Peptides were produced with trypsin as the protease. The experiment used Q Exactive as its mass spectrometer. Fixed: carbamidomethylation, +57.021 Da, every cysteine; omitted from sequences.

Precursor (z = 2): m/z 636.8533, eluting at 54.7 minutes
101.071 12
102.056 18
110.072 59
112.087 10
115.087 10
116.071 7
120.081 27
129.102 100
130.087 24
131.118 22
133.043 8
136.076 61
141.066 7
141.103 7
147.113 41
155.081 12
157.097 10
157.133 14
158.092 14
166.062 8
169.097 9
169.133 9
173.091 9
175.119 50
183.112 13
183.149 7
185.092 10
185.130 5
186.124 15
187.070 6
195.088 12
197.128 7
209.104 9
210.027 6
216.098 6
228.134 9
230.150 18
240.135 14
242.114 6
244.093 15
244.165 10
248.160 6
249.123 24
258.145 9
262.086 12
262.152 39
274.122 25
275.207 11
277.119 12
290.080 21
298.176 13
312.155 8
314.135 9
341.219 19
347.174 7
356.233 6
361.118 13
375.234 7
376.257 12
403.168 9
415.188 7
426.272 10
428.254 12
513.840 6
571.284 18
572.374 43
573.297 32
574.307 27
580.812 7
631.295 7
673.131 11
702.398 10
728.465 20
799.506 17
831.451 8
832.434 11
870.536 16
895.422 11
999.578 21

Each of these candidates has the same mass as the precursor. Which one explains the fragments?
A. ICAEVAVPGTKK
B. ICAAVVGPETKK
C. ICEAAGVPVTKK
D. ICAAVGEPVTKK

ICEAAGVPVTKK, listed as C. Matches among the b and y ions: 6 for A, 5 for B, 10 for C and 6 for D.

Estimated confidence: almost certain, 99%
Matched peaks: {"147.11": "y(1)", "275.21": "y(2)", "376.26": "y(3)", "572.37": "y(5)", "728.47": "y(7)", "799.51": "y(8)", "870.54": "y(9)", "999.58": "y(10)", "274.12": "b(2)", "403.17": "b(3)", "129.10": "y(1)-H2O", "130.09": "y(1)-NH3", "102.06": "imm E", "133.04": "imm C(cam)"}